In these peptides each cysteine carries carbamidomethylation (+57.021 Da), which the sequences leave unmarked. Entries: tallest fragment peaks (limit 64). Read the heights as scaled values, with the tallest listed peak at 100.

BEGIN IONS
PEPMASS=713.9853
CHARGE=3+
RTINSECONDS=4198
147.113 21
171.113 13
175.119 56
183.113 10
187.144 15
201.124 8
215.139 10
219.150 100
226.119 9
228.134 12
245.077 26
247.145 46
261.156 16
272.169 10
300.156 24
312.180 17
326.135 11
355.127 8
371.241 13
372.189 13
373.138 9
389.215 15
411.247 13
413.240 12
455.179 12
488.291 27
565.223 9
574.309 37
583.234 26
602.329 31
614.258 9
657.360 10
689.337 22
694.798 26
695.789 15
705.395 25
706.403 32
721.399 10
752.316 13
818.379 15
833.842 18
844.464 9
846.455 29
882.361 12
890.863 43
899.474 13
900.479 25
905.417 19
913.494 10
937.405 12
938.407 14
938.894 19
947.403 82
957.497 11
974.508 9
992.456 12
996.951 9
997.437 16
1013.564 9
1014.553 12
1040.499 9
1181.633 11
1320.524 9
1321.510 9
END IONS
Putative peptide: FVINYDYPNSSEDYVHR, carrying a sodium ion in place of a proton (+21.982 Da) at an undetermined site
Posterior probability: 90%
Fragment ions: y1 (175.119), a2 (219.150), internal-IN (228.134), internal-ED (245.077), b2 (247.145), y2 (312.180), y3 (411.247), y4 (574.309), y5 (689.337), y12++ (752.316), y6 (818.379), y13++ (833.842), y14-NH3++ (882.361), y14++ (890.863), y7 (905.417), b7 (937.405), y15-H2O++ (938.407), y15-NH3++ (938.894), y15++ (947.403), y8 (992.456), y16++ (996.951)

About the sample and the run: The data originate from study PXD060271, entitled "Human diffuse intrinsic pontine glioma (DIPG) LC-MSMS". organism=Homo sapiens. The peptides come from proteins digested with trypsin. Mass spectrometer Q Exactive HF, fragmentation HCD.